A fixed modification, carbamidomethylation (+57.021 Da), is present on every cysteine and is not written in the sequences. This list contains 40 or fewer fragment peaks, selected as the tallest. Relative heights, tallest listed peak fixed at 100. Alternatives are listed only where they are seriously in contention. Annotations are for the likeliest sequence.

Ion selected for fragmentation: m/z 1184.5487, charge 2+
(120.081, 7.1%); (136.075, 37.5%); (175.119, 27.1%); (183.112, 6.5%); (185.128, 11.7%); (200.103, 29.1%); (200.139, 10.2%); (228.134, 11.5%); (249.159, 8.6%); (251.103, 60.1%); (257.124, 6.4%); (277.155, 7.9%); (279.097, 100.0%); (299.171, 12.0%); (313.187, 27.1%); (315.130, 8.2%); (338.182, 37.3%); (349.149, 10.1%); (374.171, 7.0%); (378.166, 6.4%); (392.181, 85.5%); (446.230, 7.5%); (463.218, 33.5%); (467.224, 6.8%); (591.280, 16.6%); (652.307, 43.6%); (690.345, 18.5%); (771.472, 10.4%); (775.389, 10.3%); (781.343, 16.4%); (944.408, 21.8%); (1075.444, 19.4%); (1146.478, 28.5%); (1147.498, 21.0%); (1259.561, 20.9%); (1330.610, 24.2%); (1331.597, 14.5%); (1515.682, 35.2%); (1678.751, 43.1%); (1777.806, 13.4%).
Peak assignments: b2 at 279.097; b3 at 392.181; a2 at 251.103; y5 at 652.307; y14 at 1678.751; imm Y at 136.075; y2 at 338.182; y13 at 1515.682; b4 at 463.218; int AQ at 200.103; y9 at 1146.478; y1 at 175.119; int LAQ at 313.187; y11 at 1330.610; y7 at 944.408; y10 at 1259.561; y8 at 1075.444; b6 at 690.345; b5 at 591.280; y6 at 781.343; y15 at 1777.806; int AQV at 299.171; int LA at 185.128; int QV at 228.134; int QV-CO at 200.139; int YGQ at 349.149; int YL-CO at 249.159; int EGQ at 315.130; int YL at 277.155; b3-H2O at 374.171; y3 at 467.224; int GQA at 257.124
Call: DYLAQVYGQALAMYEGQEYR (confidence 99%)
Formula: C106H154N26O34S
Precursor mass error: -0.5 ppm
Matched intensity: 91%
Protein: Toluene tolerance protein (PMI3658, B4EXK8)
Protein positions: 97-116
Protein's organism: Proteus mirabilis

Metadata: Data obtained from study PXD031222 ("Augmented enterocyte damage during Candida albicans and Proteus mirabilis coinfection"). The study's record names Candida albicans and Proteus mirabilis HI4320. Protease: trypsin. Source instrument: Q Exactive HF.